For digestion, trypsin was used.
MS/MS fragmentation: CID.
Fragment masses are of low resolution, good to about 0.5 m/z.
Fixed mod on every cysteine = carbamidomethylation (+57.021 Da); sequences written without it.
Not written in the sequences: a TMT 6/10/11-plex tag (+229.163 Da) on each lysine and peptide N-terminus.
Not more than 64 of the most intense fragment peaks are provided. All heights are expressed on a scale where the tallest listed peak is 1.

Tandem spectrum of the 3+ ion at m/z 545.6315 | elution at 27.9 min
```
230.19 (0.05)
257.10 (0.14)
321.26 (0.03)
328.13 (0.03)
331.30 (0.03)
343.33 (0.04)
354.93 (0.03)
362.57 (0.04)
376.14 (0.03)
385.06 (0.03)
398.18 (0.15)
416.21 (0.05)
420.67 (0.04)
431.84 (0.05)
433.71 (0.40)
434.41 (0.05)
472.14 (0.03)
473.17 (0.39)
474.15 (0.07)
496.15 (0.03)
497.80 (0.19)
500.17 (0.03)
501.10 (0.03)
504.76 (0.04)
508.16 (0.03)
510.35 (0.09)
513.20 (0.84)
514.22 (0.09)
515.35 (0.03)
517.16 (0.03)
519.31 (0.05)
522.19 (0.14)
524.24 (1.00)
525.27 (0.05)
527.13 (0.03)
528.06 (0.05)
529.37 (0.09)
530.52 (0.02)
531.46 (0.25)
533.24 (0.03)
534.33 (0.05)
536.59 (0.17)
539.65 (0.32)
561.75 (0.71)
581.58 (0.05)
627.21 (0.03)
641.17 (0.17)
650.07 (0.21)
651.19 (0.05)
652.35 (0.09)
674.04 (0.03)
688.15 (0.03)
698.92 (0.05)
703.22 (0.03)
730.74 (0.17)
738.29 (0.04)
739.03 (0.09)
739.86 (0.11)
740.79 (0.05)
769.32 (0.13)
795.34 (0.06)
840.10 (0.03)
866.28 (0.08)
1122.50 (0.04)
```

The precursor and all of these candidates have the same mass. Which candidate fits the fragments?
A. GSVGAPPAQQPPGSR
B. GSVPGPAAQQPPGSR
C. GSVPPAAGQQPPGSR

B, GSVPGPAAQQPPGSR.

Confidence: firm, 99%
Peak assignments:
y5²⁺: 257.10
y7²⁺: 385.06
b7²⁺ or y4-H2O: 398.18
y4: 416.21
y8²⁺: 420.67
b8²⁺: 433.71
b3: 473.17
b3 13C: 474.15
b9²⁺: 497.80
y10²⁺: 504.76
y5: 513.20
y5 13C: 514.22
y11-H2O²⁺: 524.24
y11²⁺: 533.24
prec-H2O³⁺: 539.65
b10²⁺: 561.75
b5: 627.21
y6: 641.17
b14²⁺: 730.74
y7: 769.32
b7: 795.34
b10: 1122.50